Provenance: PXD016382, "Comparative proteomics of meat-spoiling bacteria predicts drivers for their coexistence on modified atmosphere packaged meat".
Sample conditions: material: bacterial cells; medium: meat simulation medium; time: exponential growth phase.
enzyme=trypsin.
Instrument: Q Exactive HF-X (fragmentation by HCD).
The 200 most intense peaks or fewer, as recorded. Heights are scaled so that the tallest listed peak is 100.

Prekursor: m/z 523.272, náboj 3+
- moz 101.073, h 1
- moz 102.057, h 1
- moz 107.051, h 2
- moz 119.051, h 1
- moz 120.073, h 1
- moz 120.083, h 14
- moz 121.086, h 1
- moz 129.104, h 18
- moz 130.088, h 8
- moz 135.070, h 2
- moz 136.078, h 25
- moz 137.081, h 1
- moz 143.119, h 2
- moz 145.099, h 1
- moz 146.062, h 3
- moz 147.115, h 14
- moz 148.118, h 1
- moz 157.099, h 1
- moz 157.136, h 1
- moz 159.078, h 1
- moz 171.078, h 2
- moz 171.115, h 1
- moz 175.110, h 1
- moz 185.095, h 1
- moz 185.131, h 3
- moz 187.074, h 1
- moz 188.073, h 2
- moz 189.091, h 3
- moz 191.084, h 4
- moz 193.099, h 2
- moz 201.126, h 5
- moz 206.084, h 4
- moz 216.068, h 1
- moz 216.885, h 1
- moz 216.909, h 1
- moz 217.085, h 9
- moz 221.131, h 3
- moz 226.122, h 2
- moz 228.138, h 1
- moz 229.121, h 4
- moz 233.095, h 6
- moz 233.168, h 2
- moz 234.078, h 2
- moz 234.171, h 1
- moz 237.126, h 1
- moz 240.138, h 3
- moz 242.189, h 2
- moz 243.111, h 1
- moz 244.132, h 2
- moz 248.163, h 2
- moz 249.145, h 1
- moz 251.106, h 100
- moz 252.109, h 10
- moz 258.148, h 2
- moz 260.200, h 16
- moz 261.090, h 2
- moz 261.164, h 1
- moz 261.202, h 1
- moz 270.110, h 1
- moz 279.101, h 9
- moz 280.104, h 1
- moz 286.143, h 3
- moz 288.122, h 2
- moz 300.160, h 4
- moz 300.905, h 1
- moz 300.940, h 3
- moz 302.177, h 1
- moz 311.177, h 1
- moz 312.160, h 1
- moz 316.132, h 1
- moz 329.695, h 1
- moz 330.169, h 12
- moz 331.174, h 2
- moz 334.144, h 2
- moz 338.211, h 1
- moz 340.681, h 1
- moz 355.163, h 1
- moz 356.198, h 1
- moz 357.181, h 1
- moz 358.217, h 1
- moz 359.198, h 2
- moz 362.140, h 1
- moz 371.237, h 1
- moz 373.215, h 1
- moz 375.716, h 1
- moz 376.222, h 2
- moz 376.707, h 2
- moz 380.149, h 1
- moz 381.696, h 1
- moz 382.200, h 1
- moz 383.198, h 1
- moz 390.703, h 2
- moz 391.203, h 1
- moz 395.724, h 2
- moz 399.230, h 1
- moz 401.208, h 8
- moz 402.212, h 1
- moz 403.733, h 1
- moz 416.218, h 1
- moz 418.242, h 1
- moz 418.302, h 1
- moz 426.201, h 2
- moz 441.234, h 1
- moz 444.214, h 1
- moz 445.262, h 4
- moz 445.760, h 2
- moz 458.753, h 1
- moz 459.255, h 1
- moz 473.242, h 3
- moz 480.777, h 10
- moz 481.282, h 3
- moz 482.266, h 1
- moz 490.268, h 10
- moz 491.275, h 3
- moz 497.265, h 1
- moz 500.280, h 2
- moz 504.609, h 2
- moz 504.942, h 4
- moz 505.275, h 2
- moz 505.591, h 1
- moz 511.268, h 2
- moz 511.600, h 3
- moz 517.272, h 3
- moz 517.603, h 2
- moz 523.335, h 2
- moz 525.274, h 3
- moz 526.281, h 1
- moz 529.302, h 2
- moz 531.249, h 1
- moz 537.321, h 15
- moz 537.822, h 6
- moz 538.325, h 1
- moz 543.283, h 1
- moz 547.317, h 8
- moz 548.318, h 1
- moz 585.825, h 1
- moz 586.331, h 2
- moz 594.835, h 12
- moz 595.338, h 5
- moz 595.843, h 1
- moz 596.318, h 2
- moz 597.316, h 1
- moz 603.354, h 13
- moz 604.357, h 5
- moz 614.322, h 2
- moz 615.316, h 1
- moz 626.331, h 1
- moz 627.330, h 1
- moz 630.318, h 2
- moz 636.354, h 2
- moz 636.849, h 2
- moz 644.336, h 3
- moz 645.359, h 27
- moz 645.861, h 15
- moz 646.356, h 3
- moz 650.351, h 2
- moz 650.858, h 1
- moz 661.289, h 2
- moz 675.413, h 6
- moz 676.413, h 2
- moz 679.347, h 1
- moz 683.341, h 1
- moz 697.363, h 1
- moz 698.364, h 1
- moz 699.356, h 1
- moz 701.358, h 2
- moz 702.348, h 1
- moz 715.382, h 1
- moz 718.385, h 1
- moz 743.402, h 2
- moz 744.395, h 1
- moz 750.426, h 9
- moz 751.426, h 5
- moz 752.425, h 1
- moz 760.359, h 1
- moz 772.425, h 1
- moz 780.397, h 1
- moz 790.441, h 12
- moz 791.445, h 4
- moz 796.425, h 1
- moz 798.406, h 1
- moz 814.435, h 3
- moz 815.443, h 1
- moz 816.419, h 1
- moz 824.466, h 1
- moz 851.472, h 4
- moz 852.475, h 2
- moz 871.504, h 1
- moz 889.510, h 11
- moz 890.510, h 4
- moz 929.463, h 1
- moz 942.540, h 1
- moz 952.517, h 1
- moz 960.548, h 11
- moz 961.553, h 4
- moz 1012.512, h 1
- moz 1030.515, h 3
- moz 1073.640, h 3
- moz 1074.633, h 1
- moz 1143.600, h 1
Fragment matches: 147.115 (y1 +K), 260.200 (y2 +I), 547.317 (y5 +GTE), 675.413 (y6 +K), 338.211 (y6++), 790.441 (y7 +D), 395.724 (y7++), 889.510 (y8 +V), 445.262 (y8++), 960.548 (y9 +A), 480.777 (y9++), 1073.640 (y10 +L), 537.321 (y10++), 594.835 (y11++ +D), 645.359 (y12++ +T), 279.101 (b2 +DY), 380.149 (b3 +T), 129.104 (y1-H2O), 130.088 (y1-NH3), 242.189 (y2-H2O), 371.237 (y3-H2O), 529.302 (y5-H2O), 329.695 (y6-NH3++), 772.425 (y7-H2O), 871.504 (y8-H2O), 942.540 (y9-H2O), 585.825 (y11-H2O++), 636.354 (y12-H2O++), 718.385 (y13-NH3++), 261.090 (b2-H2O), 362.140 (b3-H2O), 661.289 (b6-H2O), 760.359 (b7-H2O), 531.249 (b10-NH3++), 702.348 (b13-H2O++), 251.106 (a2), 517.272 (p-H2O+++), 143.119 (int. AV-CO), 157.136 (int. LA-CO), 159.078 (int. GT), 171.115 (int. AV), 185.131 (int. LA), 189.091 (int. TD-CO), 201.126 (int. DL-CO), 217.085 (int. TD), 229.121 (int. DL), 244.132 (int. DK), 270.110 (int. GTE-H2O), 286.143 (int. AVD), 288.122 (int. GTE), 300.160 (int. DLA), 312.160 (int. TDL-H2O), 330.169 (int. TDL), 399.230 (int. DLAV), 401.208 (int. TDLA), 416.218 (int. KGTE), 102.057 (immonium E), 136.078 (immonium Y), 137.081 (immonium Y isotope), 148.118 (y1 isotope), 252.109 (a2 isotope), 261.202 (y2 isotope), 280.104 (b2 isotope), 331.174 (int. TDL isotope), 402.212 (int. TDLA isotope), 445.760 (y8++ isotope), 481.282 (y9++ isotope), 517.603 (p-H2O+++ isotope), 537.822 (y10++ isotope), 538.325 (y10++ 2nd isotope), 548.318 (y5 isotope), 595.338 (y11++ isotope), 595.843 (y11++ 2nd isotope), 636.849 (y12-H2O++ isotope), 645.861 (y12++ isotope), 676.413 (y6 isotope), 791.445 (y7 isotope), 890.510 (y8 isotope), 961.553 (y9 isotope)
Best match: DYTDLAVDKGTEIK
Confidence in the match: 99%
Competing matches: none close
Modified residues: none; Formula: C68H110N16O26; Calculated monoisotopic mass: 1566.7777 Da; Bonds covered: 10 of 13; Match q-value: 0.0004; Protein match: YtxH domain-containing protein (RAK27_06805, A0AAW9K207); Taxon: Carnobacterium maltaromaticum; Measured neutral mass: 1566.794 Da; Stretches of unproven order: D1-Y2, G10-E12
Another precursor seems to contribute: EKDAVATTFLNQTK [z=3] - 248.163 (y2), 258.148 (b2), 376.222 (y3), 444.214 (b4), 490.268 (y4), 543.283 (b5), 603.354 (y5), 614.322 (b6), 750.426 (y6), 816.419 (b8), 851.472 (y7), 952.517 (y8)